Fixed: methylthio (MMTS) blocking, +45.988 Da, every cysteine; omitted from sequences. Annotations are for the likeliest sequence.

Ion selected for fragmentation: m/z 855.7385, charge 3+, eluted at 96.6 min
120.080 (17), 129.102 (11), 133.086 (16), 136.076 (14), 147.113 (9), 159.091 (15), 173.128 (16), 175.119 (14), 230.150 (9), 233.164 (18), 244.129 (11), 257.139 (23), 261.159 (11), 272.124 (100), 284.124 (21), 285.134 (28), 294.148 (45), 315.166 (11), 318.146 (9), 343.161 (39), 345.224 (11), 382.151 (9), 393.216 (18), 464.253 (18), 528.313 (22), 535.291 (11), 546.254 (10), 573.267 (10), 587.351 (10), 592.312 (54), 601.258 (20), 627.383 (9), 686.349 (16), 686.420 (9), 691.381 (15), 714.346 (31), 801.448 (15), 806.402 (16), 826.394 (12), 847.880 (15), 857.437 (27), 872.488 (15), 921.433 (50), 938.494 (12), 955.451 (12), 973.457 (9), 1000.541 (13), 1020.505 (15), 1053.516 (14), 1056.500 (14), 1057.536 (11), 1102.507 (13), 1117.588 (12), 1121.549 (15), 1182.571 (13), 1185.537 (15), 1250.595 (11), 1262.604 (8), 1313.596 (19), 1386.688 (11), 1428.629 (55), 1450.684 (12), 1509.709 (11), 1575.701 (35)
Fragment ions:
| m/z | ion |
|---|---|
| 147.113 | y1+ |
| 294.148 | y2+ |
| 393.216 | y3+ |
| 464.253 | y4+ |
| 535.291 | y5+ |
| 592.312 | y6+ |
| 691.381 | y7+ |
| 806.402 | y8+ |
| 921.433 | y9+ |
| 1020.505 | y10+ |
| 1121.549 | y11+ |
| 1250.595 | y12+ |
| 1509.709 | y15+ |
| 272.124 | b3+ |
| 343.161 | b4+ |
| 1056.500 | b11+ |
| 129.102 | y1-H2O+ |
| 230.150 | y2-CH4SO+ |
| 528.313 | y6-CH4SO+ |
| 627.383 | y7-CH4SO+ |
| 857.437 | y9-CH4SO+ |
| 244.129 | a3+ |
| 315.166 | a4+ |
| 284.124 | int(PAD) |
| 318.146 | int(GPY) |
| 601.258 | int(PADGPY) |
| 136.076 | imm(Y) |
ID: GDVAPADGPYISTAETVDDVGAAVM[+15.9949]K
Match confidence: 99%
Chemical formula: C109H173N27O42S | Intensity explained: 51% | Bonds covered: 15 of 25 | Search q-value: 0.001 | Observed mass: 2564.194 Da

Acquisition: The sample material stems from Marchantia polymorpha. Digestion of the proteins employed trypsin. Mass spectrometer Orbitrap Exploris 480, fragmentation HCD.